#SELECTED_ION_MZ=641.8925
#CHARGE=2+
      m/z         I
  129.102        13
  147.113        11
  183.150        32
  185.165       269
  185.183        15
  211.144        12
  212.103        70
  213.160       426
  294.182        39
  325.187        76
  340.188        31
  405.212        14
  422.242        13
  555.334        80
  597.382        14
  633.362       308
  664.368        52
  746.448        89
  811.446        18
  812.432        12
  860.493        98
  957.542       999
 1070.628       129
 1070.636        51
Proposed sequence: IVIPNLPIEFK
How sure: very strong, 99%
Other possibilities: none close
Modifications: none
Formula: C63H103N13O15
Monoisotopic mass: 1281.7697 Da
Intensity explained: 93%
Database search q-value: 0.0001
Protein: Uncharacterized protein LOC113508667 (LOC113508667, A0A7E5X2W0)
Order not fixed by the main ion series: I1-V2, P7-E9
Ion assignments:
y8	957.542
b2	213.160
y5	633.362
a2	185.165
y9	1070.628
y7	860.493
y6	746.448
internal IPN	325.187
internal PN	212.103
internal PNLPIE	664.368
y2	294.182
internal IP-CO	183.150
internal PIE	340.188
y3-H2O	405.212
y1-H2O	129.102
internal PNLP	422.242
internal IP	211.144
y1	147.113

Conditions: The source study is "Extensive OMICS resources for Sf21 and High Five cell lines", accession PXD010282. The study covers Spodoptera frugiperda and Trichoplusia ni. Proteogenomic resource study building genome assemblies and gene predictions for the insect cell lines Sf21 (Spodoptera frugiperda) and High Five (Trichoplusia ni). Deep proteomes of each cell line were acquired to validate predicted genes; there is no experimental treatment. Sample details: strain: High Five; material: cells; extract: tryptic peptides, high pH reversed-phase prefractionated; method: MaxQuant Andromeda peak list, HCD FTMS. The proteins had been digested by trypsin. Peaks come from MaxQuant's processed lists, in which most multiply charged fragments are given as 1+.